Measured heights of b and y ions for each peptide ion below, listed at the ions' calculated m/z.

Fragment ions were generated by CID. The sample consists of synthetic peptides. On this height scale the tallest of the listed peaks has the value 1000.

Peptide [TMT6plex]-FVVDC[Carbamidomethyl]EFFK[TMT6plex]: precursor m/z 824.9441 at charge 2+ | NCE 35
(376.276,190) = y1
(377.239,330) = b1
(476.307,340) = b2
(523.344,170) = y2
(575.375,250) = b3
(670.413,260) = y3
(690.402,1000) = b4
(799.455,70) = y4
(850.433,50) = b5
(959.486,810) = y5
(979.476,170) = b6
(1074.513,350) = y6
(1126.544,110) = b7
(1173.581,320) = y7
(1272.650,220) = y8
(1273.612,280) = b8

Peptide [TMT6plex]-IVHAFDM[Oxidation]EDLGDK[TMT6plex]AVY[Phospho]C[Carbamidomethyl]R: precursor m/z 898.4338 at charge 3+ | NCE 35
(289.593,20) = y3²⁺
(325.713,10) = b4²⁺
(335.150,50) = y2
(339.127,10) = y4²⁺
(343.254,370) = b1
(374.646,20) = y5²⁺
(399.247,40) = b5²⁺
(442.323,250) = b2
(456.761,100) = b6²⁺
(530.278,90) = b7²⁺
(553.275,1000) = y6²⁺
(578.179,280) = y3
(579.382,280) = b3
(594.800,90) = b8²⁺
(610.788,160) = y7²⁺
(639.299,240) = y8²⁺
(650.419,230) = b4
(652.313,190) = b9²⁺
(677.248,280) = y4
(695.841,820) = y9²⁺
(708.855,120) = b10²⁺
(737.366,100) = b11²⁺
(748.285,250) = y5
(753.355,380) = y10²⁺
(797.487,300) = b5
(817.876,390) = y11²⁺
(891.394,80) = y12²⁺
(912.514,640) = b6
(948.907,100) = y13²⁺
(973.508,220) = b13²⁺
(1009.027,150) = b14²⁺
(1022.441,150) = y14²⁺
(1057.960,210) = y15²⁺
(1058.561,450) = b15²⁺
(1059.549,120) = b7
(1105.543,150) = y6
(1126.489,220) = y16²⁺
(1176.024,290) = y17²⁺
(1180.076,100) = b16²⁺
(1188.592,250) = b8
(1220.570,360) = y7
(1260.091,140) = b17²⁺
(1277.591,90) = y8
(1303.619,420) = b9
(1390.675,70) = y9
(1416.703,30) = b10
(1473.724,20) = b11
(1505.702,20) = y10
(1588.751,250) = b12
(1634.745,10) = y11

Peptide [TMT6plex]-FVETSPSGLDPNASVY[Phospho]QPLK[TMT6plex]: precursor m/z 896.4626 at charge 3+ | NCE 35
(357.739,51) = y4²⁺
(376.276,380) = y1
(377.239,101) = b1
(476.307,76) = b2
(479.254,13) = y5²⁺
(489.360,76) = y2
(528.788,51) = y6²⁺
(572.304,139) = y7²⁺
(586.413,962) = y3
(605.350,89) = b3
(607.823,76) = y8²⁺
(664.844,63) = y9²⁺
(706.397,127) = b4
(713.371,1000) = y10²⁺
(714.471,405) = y4
(770.884,291) = y11²⁺
(793.429,354) = b5
(827.426,152) = y12²⁺
(855.937,266) = y13²⁺
(947.979,266) = y15²⁺
(957.501,924) = y5
(977.514,152) = b7
(991.495,76) = y16²⁺
(1034.536,101) = b8
(1042.019,76) = y17²⁺
(1056.569,190) = y6
(1106.540,63) = y18²⁺
(1143.601,228) = y7
(1147.620,494) = b9
(1156.075,51) = y19²⁺
(1214.638,114) = y8
(1262.647,861) = b10
(1328.681,51) = y9
(1359.699,13) = b11
(1425.734,38) = y10
(1473.742,76) = b12
(1540.761,13) = y11
(1544.779,177) = b13
(1631.811,51) = b14
(1730.880,13) = b15

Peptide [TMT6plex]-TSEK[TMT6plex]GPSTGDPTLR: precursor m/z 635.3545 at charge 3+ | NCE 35
(452.779,20) = b4²⁺
(481.290,30) = b5²⁺
(486.303,1000) = y4
(547.292,30) = b3
(573.332,20) = b7²⁺
(652.367,10) = b9²⁺
(679.385,20) = y11²⁺
(709.880,790) = b10²⁺
(787.423,10) = y13²⁺
(808.930,20) = b12²⁺
(865.472,30) = b13²⁺

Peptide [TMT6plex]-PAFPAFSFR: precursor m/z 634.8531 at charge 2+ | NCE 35
(322.187,70) = y2
(327.223,10) = b1
(398.260,530) = b2
(409.219,50) = y3
(545.328,1000) = b3
(556.288,50) = y4
(627.325,110) = y5
(642.381,20) = b4
(713.418,340) = b5
(724.378,900) = y6
(860.487,350) = b6
(871.446,400) = y7
(942.483,190) = y8
(947.519,330) = b7
(1094.587,220) = b8

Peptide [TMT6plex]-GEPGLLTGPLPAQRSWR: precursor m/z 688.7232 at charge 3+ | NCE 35
(287.192,36) = b1
(361.198,36) = y2
(416.234,400) = b2
(448.230,73) = y3
(450.744,127) = y7²⁺
(507.286,73) = y8²⁺
(513.287,36) = b3
(555.812,91) = y9²⁺
(570.308,182) = b4
(584.323,164) = y10²⁺
(604.331,18) = y4
(634.847,200) = y11²⁺
(732.390,36) = y5
(747.931,18) = y13²⁺
(776.441,36) = y14²⁺
(796.477,182) = b6
(803.427,55) = y6
(808.970,91) = b14²⁺
(824.968,691) = y15²⁺
(852.486,91) = b15²⁺
(889.489,36) = y16²⁺
(897.524,127) = b7
(900.480,91) = y7
(945.525,382) = b16²⁺
(954.546,1000) = b8
(1164.683,55) = b10

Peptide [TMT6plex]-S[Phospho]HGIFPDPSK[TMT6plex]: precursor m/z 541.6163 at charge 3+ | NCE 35
(267.617,10) = b2²⁺
(280.684,450) = y3²⁺
(296.128,10) = b3²⁺
(338.197,160) = y4²⁺
(352.670,120) = b4²⁺
(376.276,170) = y1
(386.724,810) = y5²⁺
(397.169,20) = b1
(426.204,440) = b5²⁺
(460.258,650) = y6²⁺
(463.308,120) = y2
(474.731,60) = b6²⁺
(516.800,150) = y7²⁺
(532.244,720) = b7²⁺
(534.227,30) = b2
(560.361,1000) = y3
(580.771,10) = b8²⁺
(591.249,40) = b3
(613.840,20) = y9²⁺
(624.287,60) = b9²⁺
(675.387,100) = y4
(704.333,500) = b4
(772.440,250) = y5
(851.401,600) = b5
(919.509,20) = y6
(1063.481,40) = b7

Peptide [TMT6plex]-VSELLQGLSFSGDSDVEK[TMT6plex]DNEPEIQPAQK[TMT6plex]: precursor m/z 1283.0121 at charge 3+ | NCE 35
(376.276,70) = y1
(416.271,50) = b2
(504.334,90) = y2
(545.313,290) = b3
(570.335,20) = y8²⁺
(575.371,50) = y3
(658.397,310) = b4
(672.424,890) = y4
(771.481,320) = b5
(800.483,170) = y5
(899.540,340) = b6
(913.567,160) = y6
(928.020,290) = y12²⁺
(956.561,240) = b7
(992.541,90) = y13²⁺
(1042.075,710) = y14²⁺
(1042.609,210) = y7
(1069.646,340) = b8
(1099.589,50) = y15²⁺
(1139.662,840) = y8
(1143.105,990) = y16²⁺
(1156.677,160) = b9
(1175.631,190) = b18²⁺
(1200.618,100) = y17²⁺
(1229.129,220) = y18²⁺
(1233.144,860) = b19²⁺
(1268.705,40) = y9
(1272.645,40) = y19²⁺
(1290.166,60) = b20²⁺
(1303.746,40) = b10
(1346.179,320) = y20²⁺
(1354.687,1000) = b21²⁺
(1382.748,460) = y10
(1389.695,420) = y21²⁺
(1390.778,260) = b11
(1403.213,20) = b22²⁺
(1446.237,130) = y22²⁺
(1447.799,30) = b12
(1467.735,330) = b23²⁺
(1474.748,500) = y23²⁺
(1497.775,110) = y11
(1524.277,370) = b24²⁺
(1538.777,130) = y24²⁺
(1562.826,490) = b13
(1588.306,780) = b25²⁺
(1595.319,70) = y25²⁺
(1636.832,30) = b26²⁺
(1649.858,20) = b14
(1651.861,130) = y26²⁺
(1672.351,110) = b27²⁺
(1716.383,40) = y27²⁺
(1736.380,180) = b28²⁺
(1759.899,180) = y28²⁺
(1764.885,240) = b15
(1855.033,30) = y12
(1863.954,70) = b16
(1984.075,20) = y13
(1992.996,60) = b17

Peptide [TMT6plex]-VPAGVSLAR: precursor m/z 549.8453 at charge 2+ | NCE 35
(175.119,30) = y1
(301.685,230) = y6²⁺
(329.239,430) = b1
(385.730,10) = y8²⁺
(446.272,10) = y4
(497.328,20) = b3
(554.350,10) = b4
(602.362,20) = y6
(653.418,40) = b5
(673.399,10) = y7
(740.450,40) = b6
(770.452,1000) = y8
(853.534,30) = b7
(924.572,60) = b8

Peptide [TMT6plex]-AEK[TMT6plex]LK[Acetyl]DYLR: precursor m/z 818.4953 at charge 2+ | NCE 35
(288.203,10) = y2
(301.207,30) = b1
(430.250,100) = b2
(451.266,770) = y3
(535.852,40) = b5²⁺
(566.293,60) = y4
(593.366,430) = b6²⁺
(603.874,270) = y7²⁺
(668.395,40) = y8²⁺
(674.897,180) = b7²⁺
(731.440,330) = b8²⁺
(736.399,50) = y5
(787.508,140) = b3
(849.483,60) = y6
(900.592,60) = b4
(1070.697,90) = b5
(1185.724,1000) = b6
(1206.741,70) = y7
(1335.783,40) = y8
(1348.788,60) = b7
(1461.872,130) = b8

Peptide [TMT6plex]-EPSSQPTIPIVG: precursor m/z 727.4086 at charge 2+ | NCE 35
(385.245,520) = y4
(696.429,80) = y7
(758.388,90) = b5
(1069.573,1000) = b8

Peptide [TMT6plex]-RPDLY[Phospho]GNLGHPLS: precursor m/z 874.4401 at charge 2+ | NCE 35
(316.187,70) = y3
(386.271,220) = b1
(453.246,20) = y4
(510.267,30) = y5
(563.268,40) = b7²⁺
(598.351,360) = b3
(619.810,80) = b8²⁺
(623.351,40) = y6
(633.282,10) = y11²⁺
(648.321,110) = b9²⁺
(681.808,20) = y12²⁺
(711.435,60) = b4
(716.850,1000) = b10²⁺
(737.394,20) = y7
(765.377,90) = b11²⁺
(794.416,110) = y8
(821.919,580) = b12²⁺
(954.465,40) = b5
(1011.486,20) = b6
(1037.445,30) = y9
(1125.529,70) = b7
(1150.529,190) = y10
(1238.613,140) = b8
(1265.556,30) = y11
(1295.635,200) = b9
(1362.609,270) = y12
(1432.694,270) = b10

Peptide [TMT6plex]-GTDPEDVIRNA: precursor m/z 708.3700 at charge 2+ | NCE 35
(287.192,10) = b1
(360.199,20) = y3
(388.239,30) = b2
(473.283,10) = y4
(503.266,990) = b3
(572.352,280) = y5
(606.825,90) = b9²⁺
(663.846,70) = b10²⁺
(687.378,80) = y6
(729.362,30) = b5
(844.389,250) = b6
(913.474,1000) = y8
(943.457,50) = b7
(1028.501,10) = y9
(1056.541,20) = b8